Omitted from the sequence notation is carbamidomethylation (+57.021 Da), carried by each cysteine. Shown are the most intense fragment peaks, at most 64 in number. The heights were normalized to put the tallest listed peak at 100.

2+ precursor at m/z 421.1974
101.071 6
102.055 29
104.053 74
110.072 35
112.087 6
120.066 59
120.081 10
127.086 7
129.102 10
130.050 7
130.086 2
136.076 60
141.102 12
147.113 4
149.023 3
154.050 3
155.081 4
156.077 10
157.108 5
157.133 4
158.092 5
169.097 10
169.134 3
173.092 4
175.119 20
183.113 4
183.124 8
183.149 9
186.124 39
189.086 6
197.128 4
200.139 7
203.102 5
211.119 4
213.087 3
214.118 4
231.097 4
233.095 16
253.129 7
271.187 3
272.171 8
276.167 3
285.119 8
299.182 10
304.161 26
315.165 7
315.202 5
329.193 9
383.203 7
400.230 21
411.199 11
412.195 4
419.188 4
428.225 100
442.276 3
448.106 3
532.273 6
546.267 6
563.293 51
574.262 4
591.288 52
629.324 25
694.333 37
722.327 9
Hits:
1. RAAEYMT - 90%
Mods: none
Formula: C35H56N10O12S
Share of listed intensity explained: 59%
Ions assigned:
m/z 102.055: y1-H2O
m/z 104.053: M immonium
m/z 112.087: R-NH3 immonium
m/z 120.066: y1
m/z 136.076: Y immonium
m/z 211.119: b2-NH3
m/z 233.095: y2-H2O
m/z 271.187: a3
m/z 299.182: b3
m/z 400.230: a4
m/z 411.199: b4-NH3
m/z 412.195: parent-H2O++
m/z 428.225: b4
m/z 563.293: a5
m/z 574.262: b5-NH3
m/z 591.288: b5
m/z 694.333: a6
m/z 722.327: b6

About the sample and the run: Organism(s): Synechococcus elongatus PCC 7942 = FACHB-805. Sample conditions: strain: PCC 7942; material: isolated thylakoid membranes; genotype: wild type; medium: BG11; treatment: growth light (40 µmol photons m-2 s-1); time: 14 days. Digest: trypsin. Instrument for these spectra: Q Exactive.